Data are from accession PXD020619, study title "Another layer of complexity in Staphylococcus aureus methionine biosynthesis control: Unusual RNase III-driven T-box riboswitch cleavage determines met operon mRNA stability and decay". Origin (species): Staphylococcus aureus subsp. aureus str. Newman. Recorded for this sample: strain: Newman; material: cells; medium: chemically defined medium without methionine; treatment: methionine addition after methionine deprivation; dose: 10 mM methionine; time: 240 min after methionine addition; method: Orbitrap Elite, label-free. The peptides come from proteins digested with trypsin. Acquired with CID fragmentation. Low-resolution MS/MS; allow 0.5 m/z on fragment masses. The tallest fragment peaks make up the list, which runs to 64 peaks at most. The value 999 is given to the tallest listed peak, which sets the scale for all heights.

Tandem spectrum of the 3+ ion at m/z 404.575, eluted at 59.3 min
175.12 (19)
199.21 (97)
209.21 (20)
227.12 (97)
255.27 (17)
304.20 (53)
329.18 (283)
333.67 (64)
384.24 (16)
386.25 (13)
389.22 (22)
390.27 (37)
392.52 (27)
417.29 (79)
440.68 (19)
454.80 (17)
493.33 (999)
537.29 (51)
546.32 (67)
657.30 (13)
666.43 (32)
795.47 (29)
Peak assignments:
304.20	y2
493.33	y8²⁺
329.18	y8³⁺
227.12	b2
199.21	a2
Shortlist:
1) ILPILSDRER: 0.90
Formula: C53H94N16O16 | Monoisotopic mass: 1210.7034 Da | Intensity explained: 74% | Protein: RNA polymerase sigma factor (sigB, A0A0H3K9K0) | Observed mass: 1210.703 Da